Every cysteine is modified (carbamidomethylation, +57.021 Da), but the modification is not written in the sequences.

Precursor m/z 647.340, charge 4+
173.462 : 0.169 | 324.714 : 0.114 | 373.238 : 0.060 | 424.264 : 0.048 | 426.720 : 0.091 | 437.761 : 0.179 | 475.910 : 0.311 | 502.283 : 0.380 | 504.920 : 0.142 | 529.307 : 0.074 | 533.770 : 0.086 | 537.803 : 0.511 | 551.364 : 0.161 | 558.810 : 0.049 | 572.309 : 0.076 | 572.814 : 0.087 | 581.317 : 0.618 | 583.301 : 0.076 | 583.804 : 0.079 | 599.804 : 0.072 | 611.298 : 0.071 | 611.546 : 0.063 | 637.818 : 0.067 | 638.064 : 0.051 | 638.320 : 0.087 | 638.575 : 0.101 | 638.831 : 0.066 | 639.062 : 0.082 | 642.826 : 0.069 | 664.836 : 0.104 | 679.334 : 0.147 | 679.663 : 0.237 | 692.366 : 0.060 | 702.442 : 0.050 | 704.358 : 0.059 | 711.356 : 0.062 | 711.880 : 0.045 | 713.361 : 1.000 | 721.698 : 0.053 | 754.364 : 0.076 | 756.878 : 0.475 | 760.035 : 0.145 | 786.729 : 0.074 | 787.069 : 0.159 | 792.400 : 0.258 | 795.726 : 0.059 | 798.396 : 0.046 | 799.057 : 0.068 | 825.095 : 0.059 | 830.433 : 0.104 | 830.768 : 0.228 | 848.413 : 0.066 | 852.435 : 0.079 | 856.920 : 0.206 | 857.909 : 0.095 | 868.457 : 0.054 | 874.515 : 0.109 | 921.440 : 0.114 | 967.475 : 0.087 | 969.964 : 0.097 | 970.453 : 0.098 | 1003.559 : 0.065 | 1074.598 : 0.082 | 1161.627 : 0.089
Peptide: PLARLPPEEASPYVVDHGESGPLR 99%
Monoisotopic mass: 2585.3238 Da
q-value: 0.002
Source protein: SEC24 homolog C, COPII coat complex component (Sec24c, G3X972)
Residues: 403-426
Measured neutral mass: 2585.331 Da
Order taken from the database: L2-L5, V15-D16, H17-E19, S20-R24
Fragment assignments: 324.714 = b6^2+, 373.238 = b7^2+, 424.264 = y4-H2O, 426.720 = y8^2+, 437.761 = b8^2+, 475.910 = y13^3+, 502.283 = b9^2+, 504.920 = y14^3+, 529.307 = y5, 533.770 = y10^2+, 537.803 = b10^2+, 551.364 = b5, 572.309 = b11-H2O^2+, 572.814 = b11-H2O^2+ 13C, 581.317 = b11^2+, 583.301 = y11^2+, 583.804 = y11^2+ 13C, 664.836 = y12^2+, 679.334 = y19^3+, 679.663 = y19^3+ 13C, 704.358 = y13-H2O^2+, 713.361 = y13^2+, 756.878 = y14^2+, 792.400 = y15^2+, 830.433 = y23^3+, 830.768 = y23^3+ 13C, 848.413 = y16-NH3^2+, 852.435 = y8, 856.920 = y16^2+, 874.515 = b8, 921.440 = y17^2+, 969.964 = y18^2+, 1003.559 = b9, 1074.598 = b10, 1161.627 = b11

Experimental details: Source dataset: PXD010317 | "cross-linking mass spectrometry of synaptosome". Sample source (organism): Mus musculus. Sample conditions: run type: fraction series; strain: C57BL/6; material: cerebellum; extract: synaptosome fraction; treatment: DSSO cross-linking; fraction: SCX fraction 17. Digestion was done with trypsin. The peptide ions were fragmented by CID; the mass spectrometer was LTQ Orbitrap Elite.